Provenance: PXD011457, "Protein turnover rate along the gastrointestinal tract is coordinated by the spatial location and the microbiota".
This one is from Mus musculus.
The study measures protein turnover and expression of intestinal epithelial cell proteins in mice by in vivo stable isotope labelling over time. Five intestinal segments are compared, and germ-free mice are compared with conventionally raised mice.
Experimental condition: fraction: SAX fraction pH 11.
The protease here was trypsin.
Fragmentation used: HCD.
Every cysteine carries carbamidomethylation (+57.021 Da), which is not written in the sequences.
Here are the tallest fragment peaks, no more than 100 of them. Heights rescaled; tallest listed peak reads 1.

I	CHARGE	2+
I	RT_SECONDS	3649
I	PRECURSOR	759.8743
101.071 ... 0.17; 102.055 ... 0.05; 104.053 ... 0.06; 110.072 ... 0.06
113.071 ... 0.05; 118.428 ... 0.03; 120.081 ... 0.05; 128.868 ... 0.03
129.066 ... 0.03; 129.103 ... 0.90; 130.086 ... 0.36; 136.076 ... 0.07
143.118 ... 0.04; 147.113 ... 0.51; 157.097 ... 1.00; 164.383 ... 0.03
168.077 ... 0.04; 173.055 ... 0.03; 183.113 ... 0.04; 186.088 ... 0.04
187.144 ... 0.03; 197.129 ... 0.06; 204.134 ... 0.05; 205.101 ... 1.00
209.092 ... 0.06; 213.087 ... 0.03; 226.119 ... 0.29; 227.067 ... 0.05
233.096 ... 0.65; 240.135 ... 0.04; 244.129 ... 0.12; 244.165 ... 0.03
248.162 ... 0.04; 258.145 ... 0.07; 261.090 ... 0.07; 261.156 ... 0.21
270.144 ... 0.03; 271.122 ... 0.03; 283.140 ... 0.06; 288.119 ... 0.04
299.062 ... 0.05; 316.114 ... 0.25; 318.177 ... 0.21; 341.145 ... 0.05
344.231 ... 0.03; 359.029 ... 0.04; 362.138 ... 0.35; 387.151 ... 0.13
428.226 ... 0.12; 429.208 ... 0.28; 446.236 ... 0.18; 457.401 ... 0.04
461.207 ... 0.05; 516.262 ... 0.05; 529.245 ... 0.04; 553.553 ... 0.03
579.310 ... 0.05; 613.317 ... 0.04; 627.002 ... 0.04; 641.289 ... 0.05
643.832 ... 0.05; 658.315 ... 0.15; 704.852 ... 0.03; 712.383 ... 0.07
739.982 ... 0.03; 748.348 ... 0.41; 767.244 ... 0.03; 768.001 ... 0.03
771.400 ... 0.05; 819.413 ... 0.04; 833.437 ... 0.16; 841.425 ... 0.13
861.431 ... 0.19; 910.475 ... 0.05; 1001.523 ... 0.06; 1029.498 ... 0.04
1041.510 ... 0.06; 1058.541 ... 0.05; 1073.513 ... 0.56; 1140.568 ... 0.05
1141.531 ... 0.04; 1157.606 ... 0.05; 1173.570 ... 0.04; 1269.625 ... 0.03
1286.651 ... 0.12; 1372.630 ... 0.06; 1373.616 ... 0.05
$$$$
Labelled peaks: 147.113 [y1 +K], 261.156 [y2 +N], 318.177 [y3 +G], 446.236 [y4 +Q], 658.315 [y6 +PD], 771.400 [y7 +L], 1058.541 [y9 +MR], 1157.606 [y10 +V], 579.310 [y10(2+)], 1286.651 [y11 +E], 643.832 [y11(2+)], 233.096 [b2 +TM], 362.138 [b3 +E], 461.207 [b4 +V], 748.348 [b6 +MR], 861.431 [b7 +L], 1073.513 [b9 +PD], 1372.630 [b12 +QGN], 129.103 [y1-18], 130.086 [y1-17], 244.129 [y2-17], 428.226 [y4-18], 429.208 [y4-17], 641.289 [y6-17], 910.475 [y8-17], 1041.510 [y9-17], 1269.625 [y11-17], 205.101 [a2], 833.437 [a7], 186.088 [QG internal], 213.087 [PD internal], 261.090 [ME internal], 341.145 [PDQ internal], 516.262 [EVMR internal], 101.071 [Imm-Q], 102.055 [Imm-E], 104.053 [Imm-M]
Call: TMEVMRLPDQGNK - 0.99
PTMs: none
Elemental formula: C62H107N19O21S2
Precursor error: +0.7 ppm
Share of listed intensity explained: 67%
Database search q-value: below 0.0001
From protein: Large ribosomal subunit protein mL48 (Mrpl48, Q8JZS9)
Position in protein: 130-142
Protein's organism: Mus musculus
Observed mass: 1517.734 Da